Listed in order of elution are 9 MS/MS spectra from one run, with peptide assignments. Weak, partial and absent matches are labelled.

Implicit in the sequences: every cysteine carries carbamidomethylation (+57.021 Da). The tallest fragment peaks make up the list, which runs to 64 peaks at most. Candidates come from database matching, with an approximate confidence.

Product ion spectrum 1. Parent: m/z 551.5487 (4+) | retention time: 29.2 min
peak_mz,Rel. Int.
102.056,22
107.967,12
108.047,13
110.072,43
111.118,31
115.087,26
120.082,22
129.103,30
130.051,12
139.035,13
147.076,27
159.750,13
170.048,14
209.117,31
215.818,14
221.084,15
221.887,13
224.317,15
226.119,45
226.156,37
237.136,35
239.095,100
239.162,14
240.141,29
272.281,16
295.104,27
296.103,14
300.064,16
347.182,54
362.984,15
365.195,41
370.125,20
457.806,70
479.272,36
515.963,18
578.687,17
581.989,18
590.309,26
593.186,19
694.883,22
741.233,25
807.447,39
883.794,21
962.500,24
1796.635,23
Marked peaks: 147.076 y1, 694.883 y12(2+), 807.447 y14(2+), 237.136 b2, 365.195 b3, 590.309 b5, 130.051 y1-NH3, 347.182 b3-H2O, 110.072 imm H
Peptide: HVQPQPQPKPQVQLHVQSQ
Assignment confidence: fairly high, 90%
Chemical formula: C97H155N31O28 | Theoretical neutral mass: 2202.1658 Da | Precursor mass error: -0.0 ppm | Share of listed intensity explained: 25% | Observed mass: 2202.166 Da

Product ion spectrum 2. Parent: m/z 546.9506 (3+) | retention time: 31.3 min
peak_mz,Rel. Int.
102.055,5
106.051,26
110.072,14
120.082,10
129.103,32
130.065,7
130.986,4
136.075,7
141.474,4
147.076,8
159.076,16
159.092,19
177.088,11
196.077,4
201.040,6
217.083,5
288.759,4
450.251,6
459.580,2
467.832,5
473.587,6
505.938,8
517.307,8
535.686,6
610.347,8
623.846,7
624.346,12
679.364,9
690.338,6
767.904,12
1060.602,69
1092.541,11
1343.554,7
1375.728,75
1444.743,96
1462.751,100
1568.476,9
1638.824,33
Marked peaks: 106.051 y1, 177.088 y2, 517.307 b5, 1060.602 b9, 623.846 b10(2+), 1375.728 b11, 1462.751 b12, 159.076 y2-H2O, 767.904 y13-NH3(2+), 679.364 b11-H2O(2+), 1444.743 b12-H2O, 147.076 a2, 217.083 int ES, 102.055 imm E, 110.072 imm H, 159.092 imm W
Peptide: SSKITHRIHWESAS
Assignment confidence: fairly high, 90%
Chemical formula: C71H111N23O22 | Theoretical neutral mass: 1637.8274 Da | Precursor mass error: +1.6 ppm | Share of listed intensity explained: 71% | Observed mass: 1637.830 Da

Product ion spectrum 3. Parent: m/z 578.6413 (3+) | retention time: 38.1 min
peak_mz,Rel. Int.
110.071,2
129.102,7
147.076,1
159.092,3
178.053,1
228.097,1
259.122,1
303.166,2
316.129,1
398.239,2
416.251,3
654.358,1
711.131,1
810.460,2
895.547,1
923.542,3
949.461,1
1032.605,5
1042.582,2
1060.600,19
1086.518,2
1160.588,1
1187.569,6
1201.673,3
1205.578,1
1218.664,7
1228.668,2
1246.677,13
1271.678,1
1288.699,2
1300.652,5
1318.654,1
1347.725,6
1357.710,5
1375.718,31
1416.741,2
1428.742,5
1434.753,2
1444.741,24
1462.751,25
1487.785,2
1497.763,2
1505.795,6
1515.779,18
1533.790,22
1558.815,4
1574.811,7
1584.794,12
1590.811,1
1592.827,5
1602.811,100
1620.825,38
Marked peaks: nothing assigned
Peptide: no confident match
Observed mass: 1732.902 Da

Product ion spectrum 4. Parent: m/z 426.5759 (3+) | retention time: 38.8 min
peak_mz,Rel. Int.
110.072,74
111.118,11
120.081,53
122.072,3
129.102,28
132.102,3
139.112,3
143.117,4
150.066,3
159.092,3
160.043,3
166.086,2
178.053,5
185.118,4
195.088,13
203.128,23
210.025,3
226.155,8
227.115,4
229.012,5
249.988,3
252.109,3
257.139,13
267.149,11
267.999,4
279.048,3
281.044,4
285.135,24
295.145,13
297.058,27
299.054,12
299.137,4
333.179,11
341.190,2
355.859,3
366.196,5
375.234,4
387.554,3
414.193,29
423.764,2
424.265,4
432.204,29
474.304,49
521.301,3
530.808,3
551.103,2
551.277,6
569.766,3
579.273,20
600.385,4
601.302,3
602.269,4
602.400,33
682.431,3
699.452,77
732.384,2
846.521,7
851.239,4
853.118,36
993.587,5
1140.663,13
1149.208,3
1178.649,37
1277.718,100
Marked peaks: 474.304 y4, 602.400 y5, 699.452 y6, 846.521 y7, 423.764 y7(2+), 993.587 y8, 1140.663 y9, 285.135 b2, 432.204 b3, 579.273 b4, 682.431 y6-NH3, 414.193 b3-H2O, 257.139 a2, 551.277 a4, 1277.718 parent, 226.155 int PK, 267.149 int FF-CO, 295.145 int FF, 110.072 imm H, 120.081 imm F
Peptide: HFFFPKSRIV
Assignment confidence: fairly high, 95%
Chemical formula: C64H92N16O12 | Theoretical neutral mass: 1276.7081 Da | Precursor mass error: -1.7 ppm | Share of listed intensity explained: 65% | Observed mass: 1276.706 Da

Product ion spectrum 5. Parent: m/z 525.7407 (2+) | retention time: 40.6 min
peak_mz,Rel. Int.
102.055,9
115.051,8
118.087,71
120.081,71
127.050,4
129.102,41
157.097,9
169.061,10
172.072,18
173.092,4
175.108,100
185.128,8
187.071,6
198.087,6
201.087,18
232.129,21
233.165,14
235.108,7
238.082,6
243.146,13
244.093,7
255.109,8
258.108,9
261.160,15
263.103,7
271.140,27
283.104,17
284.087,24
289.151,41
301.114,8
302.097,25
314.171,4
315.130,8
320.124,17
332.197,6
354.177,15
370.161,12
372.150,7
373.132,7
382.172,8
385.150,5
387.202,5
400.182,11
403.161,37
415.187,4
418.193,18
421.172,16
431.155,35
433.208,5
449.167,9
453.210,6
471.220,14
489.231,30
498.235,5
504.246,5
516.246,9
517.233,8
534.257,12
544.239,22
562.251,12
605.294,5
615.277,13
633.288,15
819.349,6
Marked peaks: 118.087 y1, 175.108 y2, 232.129 y3, 289.151 y4, 418.193 y5, 489.231 y6, 187.071 b2, 302.097 b3, 449.167 b4, 562.251 b5, 633.288 b6, 819.349 b8, 157.097 y2-H2O, 271.140 y4-H2O, 400.182 y5-H2O, 471.220 y6-H2O, 169.061 b2-H2O, 284.087 b3-H2O, 431.155 b4-H2O, 544.239 b5-H2O, 615.277 b6-H2O, 102.055 a1, 421.172 a4, 534.257 a5, 605.294 a6, 517.233 parent-NH3(2+), 115.051 int GG, 172.072 int GGG, 173.092 int AE-CO, 185.128 int LA, 201.087 int AE, 233.165 int FL-CO, 235.108 int DF-CO, 244.093 int EGG, 258.108 int AEG, 261.160 int FL, 263.103 int DF, 301.114 int EGGG, 314.171 int LAE, 315.130 int AEGG, 320.124 int GDF, 332.197 int FLA, 433.208 int GDFL, 120.081 imm F
Peptide: EGDFLAEGGGV
Assignment confidence: high, 99%
Chemical formula: C45H67N11O18 | Theoretical neutral mass: 1049.4666 Da | Precursor mass error: +0.3 ppm | Share of listed intensity explained: 78% | Observed mass: 1049.467 Da

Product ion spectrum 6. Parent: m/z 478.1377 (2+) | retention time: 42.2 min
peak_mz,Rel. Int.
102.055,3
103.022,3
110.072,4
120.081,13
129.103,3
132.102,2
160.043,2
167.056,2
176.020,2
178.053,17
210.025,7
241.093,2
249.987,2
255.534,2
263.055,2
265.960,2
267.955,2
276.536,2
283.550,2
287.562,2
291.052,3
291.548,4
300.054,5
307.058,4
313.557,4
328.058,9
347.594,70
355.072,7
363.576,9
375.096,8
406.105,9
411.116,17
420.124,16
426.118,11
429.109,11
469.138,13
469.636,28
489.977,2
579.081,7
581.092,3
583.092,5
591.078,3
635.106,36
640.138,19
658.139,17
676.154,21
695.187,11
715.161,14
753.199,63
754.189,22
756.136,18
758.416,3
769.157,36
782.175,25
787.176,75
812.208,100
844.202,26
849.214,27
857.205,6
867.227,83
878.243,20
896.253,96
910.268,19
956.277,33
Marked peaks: nothing assigned
Peptide: unassigned
Observed mass: 954.261 Da

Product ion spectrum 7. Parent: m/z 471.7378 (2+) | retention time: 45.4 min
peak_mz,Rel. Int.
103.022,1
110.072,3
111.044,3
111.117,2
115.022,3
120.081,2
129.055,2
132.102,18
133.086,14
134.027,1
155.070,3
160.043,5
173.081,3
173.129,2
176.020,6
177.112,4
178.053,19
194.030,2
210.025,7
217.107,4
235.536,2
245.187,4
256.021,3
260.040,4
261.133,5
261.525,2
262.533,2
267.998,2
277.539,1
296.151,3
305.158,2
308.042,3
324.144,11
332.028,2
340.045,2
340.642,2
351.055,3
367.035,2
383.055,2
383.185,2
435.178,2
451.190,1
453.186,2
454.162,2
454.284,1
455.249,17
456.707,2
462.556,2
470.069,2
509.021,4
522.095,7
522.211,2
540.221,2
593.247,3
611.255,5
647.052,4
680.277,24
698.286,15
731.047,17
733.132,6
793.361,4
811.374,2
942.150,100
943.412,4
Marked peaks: 132.102 y1, 245.187 y2, 324.144 b2, 453.186 b3, 540.221 b4, 611.255 b5, 698.286 b6, 811.374 b7, 435.178 b3-H2O, 522.211 b4-H2O, 593.247 b5-H2O, 680.277 b6-H2O, 340.642 b6-H2O(2+), 793.361 b7-H2O, 296.151 a2, 110.072 imm H
Peptide: HWESASLL
Assignment confidence: fairly high, 95%
Chemical formula: C43H63N11O13 | Theoretical neutral mass: 941.4607 Da | Precursor mass error: +0.4 ppm | Share of listed intensity explained: 26% | Observed mass: 941.461 Da

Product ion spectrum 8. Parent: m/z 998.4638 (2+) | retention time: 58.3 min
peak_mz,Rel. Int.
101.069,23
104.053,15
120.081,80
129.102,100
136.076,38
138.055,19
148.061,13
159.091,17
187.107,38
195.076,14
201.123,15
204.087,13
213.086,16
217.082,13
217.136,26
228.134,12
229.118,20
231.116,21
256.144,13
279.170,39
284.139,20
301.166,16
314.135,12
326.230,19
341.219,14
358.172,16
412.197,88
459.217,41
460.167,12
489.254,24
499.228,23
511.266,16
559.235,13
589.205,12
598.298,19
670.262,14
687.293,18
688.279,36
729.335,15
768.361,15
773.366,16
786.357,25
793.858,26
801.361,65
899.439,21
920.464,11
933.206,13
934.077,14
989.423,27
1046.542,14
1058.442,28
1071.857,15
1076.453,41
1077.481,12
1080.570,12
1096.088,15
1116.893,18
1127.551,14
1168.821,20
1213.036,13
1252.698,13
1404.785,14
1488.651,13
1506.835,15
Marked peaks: 279.170 y2, 920.464 y7, 229.118 b2, 559.235 b6, 688.279 b7, 801.361 b8, 989.423 b10, 1076.453 b11, 670.262 b7-H2O, 1058.442 b11-H2O, 201.123 a2, 773.366 a8, 412.197 int PWQ, 499.228 int SPWQ, 511.266 int PWQV, 101.069 imm Q, 104.053 imm M, 120.081 imm F, 159.091 imm W
Peptide: VEGSDAEIGMSPWQVMLF
Assignment confidence: fairly high, 90%
Chemical formula: C89H134N20O28S2 | Theoretical neutral mass: 1994.9118 Da | Precursor mass error: +0.6 ppm | Share of listed intensity explained: 40% | Observed mass: 1994.913 Da

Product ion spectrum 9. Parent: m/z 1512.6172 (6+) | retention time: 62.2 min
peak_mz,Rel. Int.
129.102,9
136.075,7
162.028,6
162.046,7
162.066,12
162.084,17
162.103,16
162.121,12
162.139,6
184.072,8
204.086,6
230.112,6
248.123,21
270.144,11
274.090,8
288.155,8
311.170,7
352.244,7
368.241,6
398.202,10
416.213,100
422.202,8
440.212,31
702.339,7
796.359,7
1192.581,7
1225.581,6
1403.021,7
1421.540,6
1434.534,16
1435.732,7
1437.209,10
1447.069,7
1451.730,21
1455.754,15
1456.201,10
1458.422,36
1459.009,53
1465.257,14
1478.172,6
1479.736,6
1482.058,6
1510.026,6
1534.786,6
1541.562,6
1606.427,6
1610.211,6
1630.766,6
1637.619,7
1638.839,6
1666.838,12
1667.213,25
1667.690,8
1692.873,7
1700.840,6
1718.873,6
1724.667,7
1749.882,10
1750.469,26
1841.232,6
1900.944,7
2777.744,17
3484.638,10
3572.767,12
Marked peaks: nothing assigned
Peptide: no reliable match
Observed mass: 9069.660 Da

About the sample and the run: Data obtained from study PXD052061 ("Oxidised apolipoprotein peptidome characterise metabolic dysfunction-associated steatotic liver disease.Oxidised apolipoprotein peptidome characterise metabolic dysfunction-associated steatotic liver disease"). The sample comes from Homo sapiens. The sample: material: serum. Prep note: protease digestion skipped. These spectra were measured on Q Exactive.